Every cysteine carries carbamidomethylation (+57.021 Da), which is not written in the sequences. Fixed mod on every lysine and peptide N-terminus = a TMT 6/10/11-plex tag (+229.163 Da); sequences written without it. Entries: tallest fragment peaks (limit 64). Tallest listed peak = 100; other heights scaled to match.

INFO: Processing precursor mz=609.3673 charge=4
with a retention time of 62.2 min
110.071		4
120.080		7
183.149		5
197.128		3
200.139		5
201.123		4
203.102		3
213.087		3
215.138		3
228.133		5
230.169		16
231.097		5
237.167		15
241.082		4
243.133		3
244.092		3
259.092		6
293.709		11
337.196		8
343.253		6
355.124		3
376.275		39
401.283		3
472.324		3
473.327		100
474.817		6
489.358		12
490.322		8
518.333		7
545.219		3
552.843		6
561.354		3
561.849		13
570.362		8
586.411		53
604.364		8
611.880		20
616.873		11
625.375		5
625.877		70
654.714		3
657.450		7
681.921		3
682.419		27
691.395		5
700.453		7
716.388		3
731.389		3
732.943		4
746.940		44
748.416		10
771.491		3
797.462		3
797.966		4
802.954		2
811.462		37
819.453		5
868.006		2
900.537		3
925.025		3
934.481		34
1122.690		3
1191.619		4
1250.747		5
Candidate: KTLFSSQIEELNLPK (prob. 0.99)
Modified residues: only the fixed ones; Precursor error: -2.1 ppm; Taxon: Mus musculus
Peak labels:
120.08 → imm. F
197.13 → internal-TL-H2O
200.14 → internal-LN-CO
215.14 → internal-TL
228.13 → internal-LN
230.17 → whole tag
231.10 → internal-EE-CO
237.17 → y2^2+
241.08 → internal-EE-H2O
243.13 → internal-IE
259.09 → internal-EE
293.71 → y3^2+
376.28 → y1
401.28 → b3^2+
473.33 → y2
474.82 → b4^2+
518.33 → b5^2+
552.84 → b6-H2O^2+
561.85 → b6^2+
586.41 → y3
616.87 → b7-H2O^2+
625.88 → b7^2+
682.42 → b8^2+
691.40 → y10-H2O^2+
700.45 → y4
746.94 → b9^2+
802.95 → b10-NH3^2+
811.46 → b10^2+
868.01 → b11^2+
925.03 → b12^2+
1122.69 → b6
1250.75 → b7
Another precursor seems to contribute: IFNSGADLSGITEENAPLK [z=4] - y2 489.36, b2 490.32, b3 604.36, y4 657.45, b5 748.42, y5 771.49, b6 819.45, y6 900.54, b7 934.48, b10 1191.62

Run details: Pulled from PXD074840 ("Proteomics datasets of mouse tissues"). The sample comes from Mus musculus. Proteolytic enzyme: trypsin. Note that the data were acquired on Orbitrap Exploris 240 with HCD fragmentation.